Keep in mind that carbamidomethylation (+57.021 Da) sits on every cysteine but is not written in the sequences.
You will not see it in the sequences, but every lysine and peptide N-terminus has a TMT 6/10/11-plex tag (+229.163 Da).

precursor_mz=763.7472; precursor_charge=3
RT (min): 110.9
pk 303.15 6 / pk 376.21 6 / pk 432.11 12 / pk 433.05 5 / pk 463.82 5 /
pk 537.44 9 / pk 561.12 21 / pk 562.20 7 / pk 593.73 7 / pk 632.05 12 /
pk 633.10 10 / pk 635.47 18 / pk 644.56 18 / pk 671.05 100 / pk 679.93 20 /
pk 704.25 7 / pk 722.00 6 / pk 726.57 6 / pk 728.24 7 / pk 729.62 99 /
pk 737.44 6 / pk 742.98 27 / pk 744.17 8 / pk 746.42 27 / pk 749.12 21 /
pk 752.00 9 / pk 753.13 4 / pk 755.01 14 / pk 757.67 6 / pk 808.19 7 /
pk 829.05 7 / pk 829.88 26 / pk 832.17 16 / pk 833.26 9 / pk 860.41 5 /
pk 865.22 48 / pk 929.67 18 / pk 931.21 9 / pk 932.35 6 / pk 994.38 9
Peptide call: DVLQQLFLTAVAEAEEQR, 90%
Mods: only the fixed ones | Calculated mass: 2288.2215 Da | Explained intensity: 69% | Bond coverage: 7 of 17 | Species: Mus musculus | Measured neutral mass: 2288.220 Da
Interpreted peaks: 303.15 y(2), 432.11 y(3), 561.12 y(4), 632.05 y(5), 832.17 y(7), 931.21 y(8), 644.56 b(9)^2, 679.93 b(10)^2, 729.62 b(11)^2, 829.88 b(13)^2, 865.22 b(14)^2, 929.67 b(15)^2, 994.38 b(16)^2, 635.47 b(9)-18^2, 671.05 b(10)-18^2, 757.67 p-18^3, 562.20 y(4) iso1, 833.26 y(7) iso1, 932.35 y(8) iso1

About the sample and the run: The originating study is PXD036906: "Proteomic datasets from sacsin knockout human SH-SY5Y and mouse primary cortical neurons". The specimen is from Mus musculus. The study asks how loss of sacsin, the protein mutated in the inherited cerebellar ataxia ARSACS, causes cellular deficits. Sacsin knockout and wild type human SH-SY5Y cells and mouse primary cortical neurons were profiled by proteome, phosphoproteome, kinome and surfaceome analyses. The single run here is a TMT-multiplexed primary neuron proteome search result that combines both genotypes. The enzyme used for digestion was trypsin. Fragmentation | CID. Fragment m/z values are accurate only to about 0.5.